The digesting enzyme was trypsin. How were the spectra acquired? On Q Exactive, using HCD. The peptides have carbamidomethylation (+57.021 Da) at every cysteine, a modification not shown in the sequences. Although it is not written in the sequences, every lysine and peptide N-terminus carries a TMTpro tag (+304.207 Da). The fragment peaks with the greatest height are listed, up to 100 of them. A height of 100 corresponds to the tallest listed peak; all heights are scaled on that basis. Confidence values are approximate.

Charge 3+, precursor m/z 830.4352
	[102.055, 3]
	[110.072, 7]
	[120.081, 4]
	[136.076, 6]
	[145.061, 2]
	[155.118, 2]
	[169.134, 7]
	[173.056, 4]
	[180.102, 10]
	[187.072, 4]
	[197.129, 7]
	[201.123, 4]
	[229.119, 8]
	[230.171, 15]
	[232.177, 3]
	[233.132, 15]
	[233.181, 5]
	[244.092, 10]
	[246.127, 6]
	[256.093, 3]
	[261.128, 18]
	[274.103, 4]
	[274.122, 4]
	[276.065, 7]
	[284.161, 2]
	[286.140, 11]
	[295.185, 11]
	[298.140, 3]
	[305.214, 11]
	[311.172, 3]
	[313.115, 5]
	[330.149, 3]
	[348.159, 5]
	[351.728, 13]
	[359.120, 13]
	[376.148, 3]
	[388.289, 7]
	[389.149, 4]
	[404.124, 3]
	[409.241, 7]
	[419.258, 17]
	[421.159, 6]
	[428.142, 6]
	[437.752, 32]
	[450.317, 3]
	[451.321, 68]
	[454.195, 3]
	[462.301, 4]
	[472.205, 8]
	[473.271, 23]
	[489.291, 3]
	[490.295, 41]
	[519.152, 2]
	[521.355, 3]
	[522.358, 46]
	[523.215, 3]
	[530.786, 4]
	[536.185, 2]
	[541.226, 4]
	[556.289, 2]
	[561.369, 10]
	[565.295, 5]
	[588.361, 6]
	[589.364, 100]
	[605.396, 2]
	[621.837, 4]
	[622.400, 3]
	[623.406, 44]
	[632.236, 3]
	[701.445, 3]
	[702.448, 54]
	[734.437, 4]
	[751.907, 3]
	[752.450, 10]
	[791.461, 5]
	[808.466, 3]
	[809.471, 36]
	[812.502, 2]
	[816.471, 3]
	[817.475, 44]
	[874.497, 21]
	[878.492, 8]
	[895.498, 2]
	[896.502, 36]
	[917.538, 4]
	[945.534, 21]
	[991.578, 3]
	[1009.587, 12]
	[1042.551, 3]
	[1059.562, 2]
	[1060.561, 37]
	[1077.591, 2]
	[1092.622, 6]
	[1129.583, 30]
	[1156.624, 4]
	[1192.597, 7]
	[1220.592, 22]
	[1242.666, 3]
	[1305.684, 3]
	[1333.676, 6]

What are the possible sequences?
NAVLDGADCIM(ox)LSGETAK
Posterior probability: 99%
Next best: n/a

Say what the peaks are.
imm. E 102.06
int SG 145.06
int DG 173.06
int AD 187.07
int LS 201.12
int LD 229.12
int IM(ox)-CO 233.13
int DGA 244.09
int CI-CO 246.13
int SGE-H2O 256.09
int IM(ox) 261.13
int SGE 274.10
int CI 274.12
int DC 276.07
int LDG 286.14
whole tag 305.21
int M(ox)LS-H2O 330.15
int M(ox)LS 348.16
int DGAD 359.12
int DCI 389.15
int GADC 404.12
b1 419.26
int CIM(ox) 421.16
y1 451.32
a2 462.30
b2-NH3 473.27
b2 490.30
y2 522.36
int DCIM(ox) 536.19
a3 561.37
b3 589.36
y3-H2O 605.40
y3 623.41
b4 702.45
y4-H2O 734.44
y4 752.45
y5-H2O 791.46
y5 809.47
b5 817.48
b6 874.50
y6-H2O 878.49
y6 896.50
a7 917.54
b7 945.53
y7-H2O 991.58
y7 1009.59
b8-H2O 1042.55
b8 1060.56
y8-CH4SO 1092.62
y8 1156.62
a9 1192.60
b9 1220.59
a10 1305.68
b10 1333.68